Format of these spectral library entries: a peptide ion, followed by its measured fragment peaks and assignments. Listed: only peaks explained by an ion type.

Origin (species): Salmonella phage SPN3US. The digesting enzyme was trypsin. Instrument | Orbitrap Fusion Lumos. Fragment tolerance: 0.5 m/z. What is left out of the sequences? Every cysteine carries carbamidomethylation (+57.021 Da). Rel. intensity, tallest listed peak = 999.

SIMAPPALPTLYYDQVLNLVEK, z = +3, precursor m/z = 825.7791
104.13 57 imm M
136.13 245 imm Y
147.20 71 y1
173.13 317 a2
183.17 60 b2-H2O
201.17 338 b2
258.23 69 y2-H2O
276.23 91 y2
314.17 131 b3-H2O
332.22 240 b3
375.24 127 y3
385.23 108 b4-H2O
403.26 103 b4
488.33 116 y4
602.34 125 y5
715.43 181 y6
716.39 65 y6 isotope
781.34 86 b8
814.49 89 y7
942.48 72 y8
1037.55 257 y18²⁺
1039.55 999 y9-H2O
1057.51 90 y9
1138.57 102 y20²⁺
Posterior probability: 0.99

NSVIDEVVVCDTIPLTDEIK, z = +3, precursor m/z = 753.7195
147.12 165 y1
202.16 182 b2
260.21 170 y2
284.17 273 b3-NH3
301.16 368 b3
371.24 140 y3-H2O
397.19 138 b4-NH3
408.44 323 y7²⁺
414.30 158 b4
512.27 169 b5-NH3
605.29 234 y5
641.27 297 b6-NH3
718.30 170 y6
757.33 152 b7
798.45 199 y7-NH3
815.40 999 y7
856.41 136 b8
Posterior probability: 0.99

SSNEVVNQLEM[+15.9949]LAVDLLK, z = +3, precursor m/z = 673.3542
147.06 662 y1
175.08 289 b2
260.26 377 y2
356.24 205 y3-NH3
373.23 365 y3
390.13 250 a4
418.12 819 b4
459.95 267 y8²⁺
488.27 547 y4
517.21 633 b5
518.21 234 b5 isotope
587.32 632 y5
598.30 217 b6-H2O
616.20 436 b6
617.30 199 b6 isotope
658.37 999 y6
659.38 473 y6 isotope
771.42 735 y7
772.38 388 y7 isotope
858.35 245 b8
918.48 444 y8
1047.51 611 y9
1048.44 490 y9 isotope
1160.54 189 y10
Posterior probability: 0.99

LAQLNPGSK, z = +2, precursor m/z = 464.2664
129.16 451 y1-H2O
147.16 754 y1
157.18 525 a2
185.22 290 b2
234.22 74 y2
273.22 80 y3-H2O
291.18 61 y3
313.23 135 b3
370.22 82 y4-H2O
372.26 41 y7²⁺
388.22 999 y4
389.16 45 y4 isotope
455.32 118 prec-H2O²⁺
484.25 34 y5-H2O
485.22 52 y5-NH3
502.18 310 y5
615.30 455 y6
726.29 288 y7-NH3
743.28 359 y7
744.32 37 y7 isotope
797.31 44 y8-NH3
814.32 349 y8
815.35 40 y8 isotope
Posterior probability: 0.99